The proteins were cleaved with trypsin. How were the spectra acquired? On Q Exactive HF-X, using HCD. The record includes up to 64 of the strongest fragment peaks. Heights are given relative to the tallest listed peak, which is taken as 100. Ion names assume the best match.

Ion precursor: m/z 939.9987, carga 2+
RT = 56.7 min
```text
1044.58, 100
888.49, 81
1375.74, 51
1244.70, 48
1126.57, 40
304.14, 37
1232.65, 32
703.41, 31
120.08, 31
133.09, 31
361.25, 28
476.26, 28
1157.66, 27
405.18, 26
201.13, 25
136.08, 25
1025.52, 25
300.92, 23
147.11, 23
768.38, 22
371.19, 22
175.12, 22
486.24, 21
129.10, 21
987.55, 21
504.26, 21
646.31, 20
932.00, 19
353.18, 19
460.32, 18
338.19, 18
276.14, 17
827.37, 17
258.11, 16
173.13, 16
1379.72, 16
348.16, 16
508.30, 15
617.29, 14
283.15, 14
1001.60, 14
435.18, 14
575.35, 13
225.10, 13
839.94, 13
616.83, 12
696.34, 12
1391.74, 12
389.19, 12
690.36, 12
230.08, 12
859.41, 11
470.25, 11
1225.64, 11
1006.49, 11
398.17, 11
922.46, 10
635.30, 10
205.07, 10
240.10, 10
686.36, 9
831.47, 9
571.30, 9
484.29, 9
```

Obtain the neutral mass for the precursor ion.
Using (m/z − 1.00728) × 2, the mass is 1877.983 Da.

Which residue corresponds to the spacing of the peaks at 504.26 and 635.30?
Between the peaks lies a gap of 131.04, matching methionine (M), for which the residue mass is 131.04.

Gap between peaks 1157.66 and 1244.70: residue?
That is a gap of 87.04, so it matches serine (S) (residue mass 87.03).

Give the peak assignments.
y1-H2O 129.10
y1 147.11
a2 173.13
b2 201.13
int(M[Oxidation]G) 205.07
int(M[Oxidation]GV) 304.14
b3 348.16
y3 361.25
int(MSLG) 389.19
b4 405.18
int(M[Oxidation]GVM) 435.18
y4 460.32
a5 476.26
b5-H2O 486.24
b5 504.26
b6-CH4SO 571.30
y5 575.35
b6-H2O 617.29
b6 635.30
y7 703.41
y8 831.47
y17++ 839.94
y9 888.49
y10 987.55
y11 1044.58
y12 1157.66
y13 1244.70
y14 1375.74

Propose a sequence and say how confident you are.
SIM[Oxidation]GVMSLGVGQGADVTIK
Conf.: 99%
Lower-ranked matches: none